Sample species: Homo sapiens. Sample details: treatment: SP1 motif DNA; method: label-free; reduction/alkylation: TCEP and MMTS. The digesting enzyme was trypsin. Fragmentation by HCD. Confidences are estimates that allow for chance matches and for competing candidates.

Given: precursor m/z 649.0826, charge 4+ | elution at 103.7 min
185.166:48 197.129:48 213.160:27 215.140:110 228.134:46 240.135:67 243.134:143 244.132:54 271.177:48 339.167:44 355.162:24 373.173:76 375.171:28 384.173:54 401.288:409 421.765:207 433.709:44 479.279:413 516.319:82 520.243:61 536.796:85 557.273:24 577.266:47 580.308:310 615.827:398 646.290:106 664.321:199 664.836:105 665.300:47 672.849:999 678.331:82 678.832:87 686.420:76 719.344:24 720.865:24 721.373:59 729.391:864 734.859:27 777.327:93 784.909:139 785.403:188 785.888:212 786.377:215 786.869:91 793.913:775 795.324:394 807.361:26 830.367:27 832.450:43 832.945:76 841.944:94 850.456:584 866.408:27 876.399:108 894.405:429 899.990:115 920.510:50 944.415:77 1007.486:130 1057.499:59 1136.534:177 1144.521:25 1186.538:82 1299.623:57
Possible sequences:
#1 DKEFGSMVLELNASDDRGIDIIR, secure
Modifications: none | Formula: C110H181N31O39S | Mass error: +6.1 ppm | Share of listed intensity explained: 76% | Bond coverage: 17 of 22 | Organism: Homo sapiens
Fragment assignments:
185.166 48 internal VL-CO
197.129 48 unknown
213.160 27 internal VL
215.140 110 internal LE-CO
228.134 46 internal LN
240.135 67 unknown
243.134 143 internal LE
244.132 54 b2
271.177 48 y2-NH3
339.167 44 unknown
355.162 24 b3-H2O
373.173 76 b3
375.171 28 internal GSMV
384.173 54 unknown
401.288 409 y3
421.765 207 y7²⁺
433.709 44 unknown
479.279 413 y8²⁺
516.319 82 y4
520.243 61 b4
536.796 85 y9²⁺
557.273 24 unknown
577.266 47 b5
580.308 310 y10²⁺
615.827 398 y11²⁺
646.290 106 b6-H2O
664.321 199 unknown
664.836 105 unknown
665.300 47 unknown
672.849 999 y12²⁺
678.331 82 unknown
678.832 87 unknown
686.420 76 y6
719.344 24 unknown
720.865 24 unknown
721.373 59 unknown
729.391 864 y13²⁺
734.859 27 unknown
777.327 93 b7-H2O
784.909 139 y14-H2O²⁺
785.403 188 y14-NH3²⁺
785.888 212 unknown
786.377 215 unknown
786.869 91 unknown
793.913 775 y14²⁺
795.324 394 unknown
807.361 26 unknown
830.367 27 unknown
832.450 43 unknown
832.945 76 unknown
841.944 94 y15-NH3²⁺
850.456 584 y15²⁺
866.408 27 a8
876.399 108 b16²⁺
894.405 429 b8
899.990 115 y16²⁺
920.510 50 unknown
944.415 77 unknown
1007.486 130 b9
1057.499 59 unknown
1136.534 177 b10
1144.521 25 unknown
1186.538 82 unknown
1299.623 57 unknown